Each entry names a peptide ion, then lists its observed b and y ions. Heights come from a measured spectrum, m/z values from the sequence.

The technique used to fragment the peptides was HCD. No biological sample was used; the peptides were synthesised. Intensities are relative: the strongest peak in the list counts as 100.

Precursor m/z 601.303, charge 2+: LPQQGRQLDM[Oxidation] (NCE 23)
m/z=166.053, I=8 <y1+>
m/z=211.144, I=7 <b2+>
m/z=281.080, I=10 <y2+>
m/z=339.203, I=4 <b3+>
m/z=394.164, I=2 <y3+>
m/z=404.725, I=1 <b7++>
m/z=461.267, I=2 <b8++>
m/z=467.261, I=5 <b4+>
m/z=496.235, I=16 <y8++>
m/z=518.780, I=24 <b9++>
m/z=522.223, I=2 <y4+>
m/z=544.761, I=100 <y9++>
m/z=678.324, I=2 <y5+>
m/z=735.345, I=13 <y6+>
m/z=808.442, I=4 <b7+>
m/z=863.404, I=13 <y7+>
m/z=921.526, I=8 <b8+>
m/z=991.463, I=14 <y8+>
m/z=1036.553, I=8 <b9+>
m/z=1088.515, I=2 <y9+>

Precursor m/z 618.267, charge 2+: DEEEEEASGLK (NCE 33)
m/z=147.113, I=25 <y1+>
m/z=245.077, I=100 <b2+>
m/z=260.197, I=9 <y2+>
m/z=317.218, I=27 <y3+>
m/z=374.119, I=22 <b3+>
m/z=404.250, I=46 <y4+>
m/z=475.287, I=51 <y5+>
m/z=503.162, I=5 <b4+>
m/z=604.330, I=51 <y6+>
m/z=733.373, I=80 <y7+>
m/z=862.415, I=81 <y8+>
m/z=991.458, I=94 <y9+>
m/z=1120.500, I=3 <y10+>

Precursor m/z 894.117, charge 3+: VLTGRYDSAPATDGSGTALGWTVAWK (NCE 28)
m/z=147.113, I=15 <y1+>
m/z=213.160, I=9 <b2+>
m/z=333.192, I=20 <y2+>
m/z=404.229, I=23 <y3+>
m/z=503.298, I=7 <y4+>
m/z=530.775, I=8 <b10++>
m/z=566.293, I=7 <b11++>
m/z=604.345, I=20 <y5+>
m/z=616.817, I=5 <b12++>
m/z=702.841, I=7 <b14++>
m/z=746.357, I=7 <b15++>
m/z=775.386, I=10 <y15++>
m/z=790.425, I=15 <y6+>
m/z=805.420, I=9 <b7+>
m/z=825.392, I=9 <b17++>
m/z=847.446, I=76 <y7+>
m/z=859.431, I=19 <y17++>
m/z=860.910, I=7 <b18++>
m/z=892.452, I=13 <b8+>
m/z=894.949, I=92 <y18++>
m/z=945.963, I=6 <b20++>
m/z=960.530, I=39 <y8+>
m/z=963.489, I=100 <b9+>
m/z=1031.567, I=25 <y9+>
m/z=1131.579, I=24 <b11+>
m/z=1132.615, I=28 <y10+>
m/z=1189.636, I=24 <y11+>
m/z=1232.627, I=10 <b12+>
m/z=1234.596, I=8 <y24++>
m/z=1276.668, I=7 <y12+>
m/z=1333.690, I=9 <y13+>
m/z=1347.654, I=10 <b13+>
m/z=1448.717, I=7 <y14+>

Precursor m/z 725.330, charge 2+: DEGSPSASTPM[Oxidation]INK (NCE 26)
m/z=147.113, I=2 <y1+>
m/z=245.077, I=23 <b2+>
m/z=261.156, I=6 <y2+>
m/z=302.098, I=21 <b3+>
m/z=374.240, I=3 <y3+>
m/z=389.130, I=34 <b4+>
m/z=482.742, I=1 <y9++>
m/z=486.183, I=1 <b5+>
m/z=521.275, I=1 <y4+>
m/z=531.268, I=100 <y10++>
m/z=573.215, I=1 <b6+>
m/z=574.784, I=7 <y11++>
m/z=603.295, I=3 <y12++>
m/z=618.328, I=18 <y5+>
m/z=644.252, I=3 <b7+>
m/z=667.816, I=1 <y13++>
m/z=719.376, I=7 <y6+>
m/z=731.284, I=1 <b8+>
m/z=806.408, I=13 <y7+>
m/z=832.332, I=2 <b9+>
m/z=877.445, I=7 <y8+>
m/z=964.477, I=7 <y9+>
m/z=1061.530, I=50 <y10+>
m/z=1076.420, I=1 <b11+>
m/z=1148.562, I=1 <y11+>
m/z=1189.504, I=1 <b12+>
m/z=1205.583, I=3 <y12+>
m/z=1303.547, I=1 <b13+>

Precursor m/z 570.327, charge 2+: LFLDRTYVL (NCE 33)
m/z=132.102, I=19 <y1+>
m/z=231.170, I=11 <y2+>
m/z=261.160, I=23 <b2+>
m/z=651.382, I=10 <y5+>
m/z=746.420, I=9 <b6+>
m/z=766.409, I=28 <y6+>
m/z=879.493, I=100 <y7+>
m/z=909.483, I=42 <b7+>
m/z=1008.551, I=14 <b8+>
m/z=1026.562, I=35 <y8+>

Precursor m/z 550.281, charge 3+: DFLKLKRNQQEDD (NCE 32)
m/z=134.045, I=100 <y1+>
m/z=249.072, I=66 <y2+>
m/z=263.103, I=73 <b2+>
m/z=376.187, I=10 <b3+>
m/z=378.114, I=3 <y3+>
m/z=451.285, I=3 <b7++>
m/z=504.282, I=3 <b4+>
m/z=508.306, I=6 <b8++>
m/z=516.739, I=3 <y8++>
m/z=572.335, I=20 <b9++>
m/z=573.281, I=10 <y9++>
m/z=617.366, I=6 <b5+>
m/z=636.365, I=34 <b10++>
m/z=637.328, I=33 <y10++>
m/z=693.870, I=59 <y11++>
m/z=700.886, I=47 <b11++>
m/z=758.399, I=44 <b12++>
m/z=767.405, I=6 <y12++>
m/z=901.562, I=1 <b7+>
m/z=904.375, I=1 <y7+>
m/z=1032.470, I=2 <y8+>
m/z=1145.555, I=2 <y9+>

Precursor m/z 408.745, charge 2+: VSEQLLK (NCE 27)
m/z=147.113, I=6 <y1+>
m/z=187.108, I=9 <b2+>
m/z=260.197, I=5 <y2+>
m/z=316.150, I=1 <b3+>
m/z=359.211, I=1 <y6++>
m/z=373.281, I=5 <y3+>
m/z=444.209, I=1 <b4+>
m/z=501.340, I=7 <y4+>
m/z=557.293, I=1 <b5+>
m/z=630.382, I=27 <y5+>
m/z=670.377, I=1 <b6+>
m/z=717.414, I=100 <y6+>

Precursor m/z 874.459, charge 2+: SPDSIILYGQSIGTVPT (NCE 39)
m/z=120.066, I=2 <y1+>
m/z=185.092, I=6 <b2+>
m/z=217.118, I=100 <y2+>
m/z=300.119, I=20 <b3+>
m/z=316.187, I=2 <y3+>
m/z=387.151, I=13 <b4+>
m/z=500.235, I=15 <b5+>
m/z=613.319, I=16 <b6+>
m/z=726.403, I=11 <b7+>
m/z=802.430, I=2 <y8+>
m/z=889.467, I=4 <b8+>
m/z=946.488, I=2 <b9+>
m/z=1074.547, I=1 <b10+>
m/z=1161.579, I=1 <b11+>

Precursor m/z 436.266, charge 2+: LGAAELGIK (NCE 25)
m/z=147.113, I=22 <y1+>
m/z=171.113, I=35 <b2+>
m/z=242.150, I=14 <b3+>
m/z=260.197, I=7 <y2+>
m/z=313.187, I=3 <b4+>
m/z=317.218, I=4 <y3+>
m/z=430.302, I=5 <y4+>
m/z=559.345, I=12 <y5+>
m/z=630.382, I=39 <y6+>
m/z=701.419, I=39 <y7+>
m/z=758.441, I=100 <y8+>

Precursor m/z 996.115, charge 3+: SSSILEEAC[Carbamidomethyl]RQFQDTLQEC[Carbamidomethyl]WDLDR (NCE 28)
m/z=175.119, I=40 <y1+>
m/z=375.187, I=30 <b4+>
m/z=403.230, I=35 <y3+>
m/z=488.271, I=17 <b5+>
m/z=518.257, I=37 <y4+>
m/z=704.336, I=35 <y5+>
m/z=746.357, I=14 <b7+>
m/z=864.367, I=39 <y6+>
m/z=993.409, I=72 <y7+>
m/z=1005.460, I=18 <y15++>
m/z=1085.476, I=35 <y16++>
m/z=1120.994, I=42 <y17++>
m/z=1121.468, I=100 <y8+>
m/z=1133.526, I=15 <b10+>
m/z=1185.516, I=38 <y18++>
m/z=1234.552, I=40 <y9+>
m/z=1250.037, I=99 <y19++>
m/z=1261.584, I=20 <b11+>
m/z=1306.579, I=80 <y20++>
m/z=1335.600, I=25 <y10+>
m/z=1406.613, I=23 <b23++>
m/z=1406.637, I=23 <y22++>
m/z=1408.653, I=26 <b12+>
m/z=1450.627, I=24 <y11+>
m/z=1536.711, I=12 <b13+>
m/z=1578.685, I=11 <y12+>

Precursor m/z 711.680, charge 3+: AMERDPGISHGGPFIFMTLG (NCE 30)
m/z=189.123, I=15 <y2+>
m/z=290.171, I=4 <y3+>
m/z=350.658, I=1 <b6++>
m/z=488.229, I=1 <b4+>
m/z=547.756, I=2 <b10++>
m/z=576.267, I=3 <b11++>
m/z=603.255, I=23 <b5+>
m/z=604.777, I=10 <b12++>
m/z=653.304, I=4 <b13++>
m/z=726.838, I=63 <b14++>
m/z=757.330, I=1 <b7+>
m/z=783.380, I=100 <b15++>
m/z=856.914, I=60 <b16++>
m/z=870.414, I=7 <b8+>
m/z=922.435, I=9 <b17++>
m/z=957.446, I=4 <b9+>
m/z=972.958, I=5 <b18++>
m/z=1094.505, I=6 <b10+>
m/z=1151.526, I=2 <b11+>
m/z=1208.548, I=3 <b12+>

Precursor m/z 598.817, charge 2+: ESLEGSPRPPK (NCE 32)
m/z=147.113, I=2 <y1+>
m/z=217.082, I=15 <b2+>
m/z=244.166, I=3 <y2+>
m/z=297.690, I=1 <y5++>
m/z=330.166, I=9 <b3+>
m/z=341.218, I=16 <y3+>
m/z=369.716, I=4 <y7++>
m/z=434.238, I=9 <y8++>
m/z=459.209, I=4 <b4+>
m/z=490.780, I=18 <y9++>
m/z=497.319, I=3 <y4+>
m/z=516.230, I=1 <b5+>
m/z=534.296, I=12 <y10++>
m/z=594.372, I=62 <y5+>
m/z=603.262, I=1 <b6+>
m/z=681.404, I=20 <y6+>
m/z=738.426, I=100 <y7+>
m/z=856.416, I=8 <b8+>
m/z=867.468, I=57 <y8+>
m/z=953.469, I=1 <b9+>
m/z=980.552, I=12 <y9+>
m/z=1050.521, I=1 <b10+>
m/z=1067.584, I=1 <y10+>

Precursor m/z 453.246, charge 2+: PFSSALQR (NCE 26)
m/z=175.119, I=5 <y1+>
m/z=245.128, I=40 <b2+>
m/z=303.178, I=3 <y2+>
m/z=331.185, I=1 <y6++>
m/z=332.160, I=10 <b3+>
m/z=404.719, I=2 <y7++>
m/z=416.262, I=5 <y3+>
m/z=419.193, I=1 <b4+>
m/z=487.299, I=7 <y4+>
m/z=490.230, I=2 <b5+>
m/z=574.331, I=15 <y5+>
m/z=603.314, I=1 <b6+>
m/z=661.363, I=100 <y6+>
m/z=731.372, I=1 <b7+>
m/z=808.431, I=39 <y7+>

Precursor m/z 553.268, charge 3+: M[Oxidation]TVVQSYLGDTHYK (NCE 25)
m/z=147.113, I=11 <y1+>
m/z=249.090, I=33 <b2+>
m/z=274.645, I=2 <y4++>
m/z=310.176, I=7 <y2+>
m/z=332.158, I=3 <y5++>
m/z=348.159, I=13 <b3+>
m/z=360.669, I=7 <y6++>
m/z=417.211, I=27 <y7++>
m/z=447.227, I=9 <b4+>
m/z=447.235, I=9 <y3+>
m/z=498.743, I=5 <y8++>
m/z=542.259, I=11 <y9++>
m/z=548.283, I=7 <y4+>
m/z=575.286, I=6 <b5+>
m/z=606.288, I=17 <y10++>
m/z=655.822, I=34 <y11++>
m/z=662.318, I=21 <b6+>
m/z=663.310, I=11 <y5+>
m/z=705.357, I=39 <y12++>
m/z=720.331, I=100 <y6+>
m/z=755.880, I=10 <y13++>
m/z=825.381, I=13 <b7+>
m/z=833.415, I=47 <y7+>
m/z=996.479, I=7 <y8+>
m/z=1083.510, I=11 <y9+>
m/z=1211.561, I=2 <b11+>
m/z=1211.569, I=2 <y10+>